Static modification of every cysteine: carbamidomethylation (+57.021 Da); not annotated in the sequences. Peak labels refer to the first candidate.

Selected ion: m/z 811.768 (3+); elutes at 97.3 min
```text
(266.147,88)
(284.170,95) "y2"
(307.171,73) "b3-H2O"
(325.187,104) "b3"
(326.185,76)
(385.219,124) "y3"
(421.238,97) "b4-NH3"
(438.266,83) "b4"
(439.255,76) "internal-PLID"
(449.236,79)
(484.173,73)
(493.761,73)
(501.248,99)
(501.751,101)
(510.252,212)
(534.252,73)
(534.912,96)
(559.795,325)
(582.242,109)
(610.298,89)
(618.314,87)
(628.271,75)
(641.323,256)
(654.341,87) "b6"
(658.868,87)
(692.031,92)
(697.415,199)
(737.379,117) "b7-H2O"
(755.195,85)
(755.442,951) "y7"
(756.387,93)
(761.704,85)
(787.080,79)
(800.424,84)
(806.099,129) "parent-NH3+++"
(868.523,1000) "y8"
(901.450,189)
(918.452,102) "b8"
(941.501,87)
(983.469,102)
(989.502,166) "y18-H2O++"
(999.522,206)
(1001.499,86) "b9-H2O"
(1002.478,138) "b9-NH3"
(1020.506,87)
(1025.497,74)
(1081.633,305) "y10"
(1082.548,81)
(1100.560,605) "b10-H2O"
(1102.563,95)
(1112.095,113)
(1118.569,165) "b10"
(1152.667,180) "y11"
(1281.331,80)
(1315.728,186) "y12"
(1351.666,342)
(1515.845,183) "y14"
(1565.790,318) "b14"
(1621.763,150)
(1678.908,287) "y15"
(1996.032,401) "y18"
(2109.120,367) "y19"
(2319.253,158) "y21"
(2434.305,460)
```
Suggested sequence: NPLIDTTYTVYANVLGTVLTHK
Conf.: almost certain, 99%
Alternative assignments: nothing close
Molecular formula: C111H177N27O34

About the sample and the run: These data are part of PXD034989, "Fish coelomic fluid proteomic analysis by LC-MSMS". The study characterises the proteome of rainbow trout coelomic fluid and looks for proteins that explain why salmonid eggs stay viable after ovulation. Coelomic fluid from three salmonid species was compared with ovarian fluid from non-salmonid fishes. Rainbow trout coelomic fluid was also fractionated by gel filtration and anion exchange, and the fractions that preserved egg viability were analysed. Proteins were proteolysed with trypsin. These spectra were measured on timsTOF Pro.